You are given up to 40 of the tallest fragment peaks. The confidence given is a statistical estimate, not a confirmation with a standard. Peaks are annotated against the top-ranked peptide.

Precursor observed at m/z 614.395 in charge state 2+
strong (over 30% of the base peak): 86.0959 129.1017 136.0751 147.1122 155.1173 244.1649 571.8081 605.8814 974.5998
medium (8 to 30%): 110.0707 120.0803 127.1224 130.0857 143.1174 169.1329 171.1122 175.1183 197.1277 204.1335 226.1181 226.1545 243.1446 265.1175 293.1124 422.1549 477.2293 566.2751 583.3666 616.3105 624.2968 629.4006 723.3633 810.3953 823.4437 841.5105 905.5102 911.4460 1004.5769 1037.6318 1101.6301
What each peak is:
  129.1017 y_1-H2O
  244.1649 y_2
  155.1173 b_1
  974.5998 y_8
  86.0959 immonium L/I
  147.1122 y_1
  605.8814 precursor-NH3 2+
  136.0751 immonium Y
  127.1224 a_1
  226.1545 y_2-H2O
  130.0857 y_1-NH3
  629.4006 b_5
Peptide candidates:
1. (+26)-KVYVLLNKPK	fair, 75%
2. none of these	speculative, 25%

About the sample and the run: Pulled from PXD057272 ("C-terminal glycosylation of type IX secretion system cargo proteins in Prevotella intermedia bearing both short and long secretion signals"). The sample is from Prevotella intermedia ATCC 25611 = DSM 20706. Proteins were proteolysed with trypsin. Mass spectrometer: Orbitrap Fusion Lumos.